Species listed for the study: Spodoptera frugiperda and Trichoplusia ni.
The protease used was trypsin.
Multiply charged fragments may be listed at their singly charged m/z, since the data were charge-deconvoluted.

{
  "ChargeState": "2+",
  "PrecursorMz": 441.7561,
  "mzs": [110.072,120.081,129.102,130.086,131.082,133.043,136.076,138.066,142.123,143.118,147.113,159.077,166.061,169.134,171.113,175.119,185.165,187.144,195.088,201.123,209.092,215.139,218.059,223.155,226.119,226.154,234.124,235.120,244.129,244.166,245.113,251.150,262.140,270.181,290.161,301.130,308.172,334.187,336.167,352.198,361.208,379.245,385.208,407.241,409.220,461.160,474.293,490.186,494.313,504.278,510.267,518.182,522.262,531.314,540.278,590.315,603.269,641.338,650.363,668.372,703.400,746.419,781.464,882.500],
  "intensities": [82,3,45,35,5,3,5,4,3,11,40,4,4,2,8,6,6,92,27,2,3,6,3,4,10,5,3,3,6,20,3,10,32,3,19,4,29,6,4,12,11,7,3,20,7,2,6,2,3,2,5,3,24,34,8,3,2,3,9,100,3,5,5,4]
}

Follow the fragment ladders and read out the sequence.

The neutral mass of the precursor (m/z 441.7561, 2+) is 881.498 Da.

Here is the y series, read from the C-terminus and starting from water plus a proton (19.018):
y1 147.113: +128.095 = K
y2 262.140: +115.027 = D
y3 361.208: +99.068 = V
y4 474.293: +113.085 = L/I
y5 531.314: +57.021 = G
y6 668.372: +137.058 = H
y7 781.464: +113.092 = L/I
How far from the last y ion to MH+? 101.04 = T

b ladder, starting at 1.007 for a proton, read from the N-terminus:
b2 215.139: +214.132 = a gap consistent with L/I + T
b3 352.198: +137.059 = H
b4 409.220: +57.022 = G

The matching peptide is TLHGLVDK; 881.497 Da is its calculated mass. Caveat: nothing in these steps tells L from I.

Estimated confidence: 0.99
Assigned peaks:
| m/z | ion |
|---|---|
| 110.07 | imm(H) |
| 129.10 | y(1)-H2O |
| 130.09 | y(1)-NH3 |
| 143.12 | int(GL-CO) |
| 147.11 | y(1) |
| 171.11 | int(GL) |
| 187.14 | a(2) |
| 195.09 | int(HG) |
| 215.14 | b(2) |
| 223.16 | int(LH-CO) |
| 244.13 | y(2)-H2O |
| 245.11 | y(2)-NH3 |
| 251.15 | int(LH) |
| 262.14 | y(2) |
| 270.18 | int(GLV) |
| 308.17 | int(LHG) |
| 334.19 | b(3)-H2O |
| 352.20 | b(3) |
| 361.21 | y(3) |
| 385.21 | int(GLVD) |
| 407.24 | int(HGLV) |
| 409.22 | b(4) |
| 474.29 | y(4) |
| 531.31 | y(5) |
| 650.36 | y(6)-H2O |
| 668.37 | y(6) |
| 781.46 | y(7) |
| 882.50 | parent |